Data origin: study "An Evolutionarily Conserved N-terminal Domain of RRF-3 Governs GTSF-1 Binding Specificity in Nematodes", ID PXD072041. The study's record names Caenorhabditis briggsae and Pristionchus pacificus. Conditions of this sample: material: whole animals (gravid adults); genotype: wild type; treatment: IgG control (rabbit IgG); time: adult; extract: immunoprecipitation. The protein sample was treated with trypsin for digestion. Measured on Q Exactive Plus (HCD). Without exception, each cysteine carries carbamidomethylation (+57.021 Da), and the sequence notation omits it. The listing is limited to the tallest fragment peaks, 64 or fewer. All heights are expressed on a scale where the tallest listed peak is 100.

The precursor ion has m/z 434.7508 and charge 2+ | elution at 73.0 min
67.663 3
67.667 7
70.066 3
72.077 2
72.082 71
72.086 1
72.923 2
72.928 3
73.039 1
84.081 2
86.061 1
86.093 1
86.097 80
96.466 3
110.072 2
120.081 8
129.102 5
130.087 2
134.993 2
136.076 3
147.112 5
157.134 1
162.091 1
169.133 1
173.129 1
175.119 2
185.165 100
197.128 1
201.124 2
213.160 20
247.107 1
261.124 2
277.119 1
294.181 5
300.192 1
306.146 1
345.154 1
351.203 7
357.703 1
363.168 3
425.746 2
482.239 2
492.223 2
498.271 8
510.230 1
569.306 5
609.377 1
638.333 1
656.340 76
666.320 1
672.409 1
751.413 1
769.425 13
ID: VISAFGFK
Estimated confidence: 0.99
Modified residues: none
Molecular formula: C43H65N9O10
Mass error: +1.8 ppm
Backbone bonds with an ion: 7 of 7
Ion assignments:
67.663 3 ?
67.667 7 ?
70.066 3 ?
72.077 2 ?
72.082 71 imm(V)
72.086 1 ?
72.923 2 ?
72.928 3 ?
73.039 1 ?
84.081 2 imm(K-NH3)
86.061 1 ?
86.093 1 ?
86.097 80 imm(L/I)
96.466 3 ?
110.072 2 ?
120.081 8 imm(F)
129.102 5 y1-H2O
130.087 2 y1-NH3
134.993 2 ?
136.076 3 ?
147.112 5 y1
157.134 1 ?
162.091 1 ?
169.133 1 ?
173.129 1 internal IS-CO
175.119 2 ?
185.165 100 a2
197.128 1 ?
201.124 2 internal IS
213.160 20 b2
247.107 1 ?
261.124 2 ?
277.119 1 ?
294.181 5 y2
300.192 1 b3
306.146 1 internal SAF
345.154 1 ?
351.203 7 y3
357.703 1 ?
363.168 3 internal SAFG
425.746 2 precursor-H2O^2
482.239 2 ?
492.223 2 ?
498.271 8 y4
510.230 1 ?
569.306 5 y5
609.377 1 ?
638.333 1 y6-H2O
656.340 76 y6
666.320 1 ?
672.409 1 ?
751.413 1 y7-H2O
769.425 13 y7